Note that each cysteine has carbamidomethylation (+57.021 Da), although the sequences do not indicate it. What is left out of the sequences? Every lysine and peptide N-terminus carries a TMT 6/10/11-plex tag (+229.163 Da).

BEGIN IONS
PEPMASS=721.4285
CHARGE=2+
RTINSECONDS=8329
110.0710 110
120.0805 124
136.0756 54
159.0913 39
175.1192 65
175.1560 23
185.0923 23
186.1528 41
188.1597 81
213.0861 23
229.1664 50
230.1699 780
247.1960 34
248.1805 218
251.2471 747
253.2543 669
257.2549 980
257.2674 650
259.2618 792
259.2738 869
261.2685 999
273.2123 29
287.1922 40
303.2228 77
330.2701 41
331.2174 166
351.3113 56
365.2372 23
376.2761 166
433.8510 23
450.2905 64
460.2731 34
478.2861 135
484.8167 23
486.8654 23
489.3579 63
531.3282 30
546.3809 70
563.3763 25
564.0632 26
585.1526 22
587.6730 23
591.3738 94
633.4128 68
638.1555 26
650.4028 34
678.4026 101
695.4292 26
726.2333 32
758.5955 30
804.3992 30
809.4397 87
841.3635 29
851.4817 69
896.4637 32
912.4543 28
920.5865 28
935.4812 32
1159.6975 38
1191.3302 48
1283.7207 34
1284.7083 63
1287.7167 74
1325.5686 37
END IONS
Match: TFLSMSGLK (90%)
Mods: only the fixed ones
Elemental formula: C60[13C]8H114N12[15N]2O17S
Monoisotopic mass: 1440.8416 Da
Bonds covered: 8 of 8
Observed mass: 1440.842 Da
Stretches of unproven order: none
Labelled peaks:
| m/z | ion |
|---|---|
| 120.0805 | imm. F |
| 230.1699 | intact tag |
| 303.2228 | a1+ |
| 331.2174 | b1+ |
| 376.2761 | y1+ |
| 450.2905 | a2+ |
| 460.2731 | b2-H2O+ |
| 478.2861 | b2+ |
| 489.3579 | y2+ |
| 546.3809 | y3+ |
| 563.3763 | a3+ |
| 591.3738 | b3+ |
| 633.4128 | y4+ |
| 650.4028 | a4+ |
| 678.4026 | b4+ |
| 809.4397 | b5+ |
| 851.4817 | y6+ |
| 896.4637 | b6+ |
| 935.4812 | b7-H2O+ |

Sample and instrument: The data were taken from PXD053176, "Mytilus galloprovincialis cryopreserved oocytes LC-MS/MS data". Biological source: Mytilus galloprovincialis. Sample conditions: material: oocytes; multiplexed conditions: seawater control, DMSO 1.5 M, ethylene glycol 1.5 M, each cryoprotectant with flash freezing or monitored slow freezing; fraction: 8. Proteolytic enzyme: trypsin. MS used: LTQ Orbitrap Elite.